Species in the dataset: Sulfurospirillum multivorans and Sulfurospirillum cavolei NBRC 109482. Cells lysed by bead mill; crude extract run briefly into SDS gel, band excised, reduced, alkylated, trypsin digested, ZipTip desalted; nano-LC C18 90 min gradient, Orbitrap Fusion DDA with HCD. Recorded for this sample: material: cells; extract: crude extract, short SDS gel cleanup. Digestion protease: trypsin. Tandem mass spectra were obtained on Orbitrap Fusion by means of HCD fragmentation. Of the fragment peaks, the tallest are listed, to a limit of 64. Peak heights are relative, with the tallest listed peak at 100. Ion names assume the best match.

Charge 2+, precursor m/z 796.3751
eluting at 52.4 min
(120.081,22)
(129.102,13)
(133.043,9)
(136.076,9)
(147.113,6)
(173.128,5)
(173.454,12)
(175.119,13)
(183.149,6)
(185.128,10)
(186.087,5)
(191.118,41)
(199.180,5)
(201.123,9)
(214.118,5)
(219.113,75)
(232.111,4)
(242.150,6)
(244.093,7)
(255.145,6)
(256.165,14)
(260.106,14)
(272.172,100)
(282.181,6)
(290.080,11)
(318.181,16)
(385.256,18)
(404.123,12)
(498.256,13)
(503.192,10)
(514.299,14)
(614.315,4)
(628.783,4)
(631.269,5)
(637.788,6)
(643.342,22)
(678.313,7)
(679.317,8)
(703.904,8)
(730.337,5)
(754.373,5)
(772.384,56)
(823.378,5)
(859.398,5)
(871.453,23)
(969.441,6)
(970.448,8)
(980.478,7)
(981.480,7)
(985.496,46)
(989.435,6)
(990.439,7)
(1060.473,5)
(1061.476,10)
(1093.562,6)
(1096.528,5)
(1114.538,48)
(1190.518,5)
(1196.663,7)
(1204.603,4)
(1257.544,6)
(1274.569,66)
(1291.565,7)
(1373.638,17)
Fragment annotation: 175.119 is y1; 272.172 is y2; 385.256 is y3; 514.299 is y4; 643.342 is y5; 772.384 is y6; 871.453 is y7; 985.496 is y8; 1114.538 is y9; 1274.569 is y10; 637.788 is y10++; 1373.638 is y11; 219.113 is b2; 318.181 is b3; 255.145 is y2-NH3; 754.373 is y6-H2O; 1096.528 is y9-H2O; 1257.544 is y10-NH3; 628.783 is y10-H2O++; 678.313 is y11-H2O++; 191.118 is a2; 214.118 is int. NV; 232.111 is int. VC[+57.0215]-CO; 244.093 is int. EN; 260.106 is int. VC[+57.0215]; 290.080 is int. C[+57.0215]E; 404.123 is int. C[+57.0215]EN; 503.192 is int. VC[+57.0215]EN; 120.081 is F immonium; 133.043 is C(cam) immonium
Peptide call: AFVC[+57.0215]ENVEEELPR
Confidence: 0.99
Chemical formula: C68H106N18O24S | Monoisotopic mass: 1590.7348 Da | Mass error: +0.5 ppm | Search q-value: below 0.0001 | Precursor neutral mass: 1590.736 Da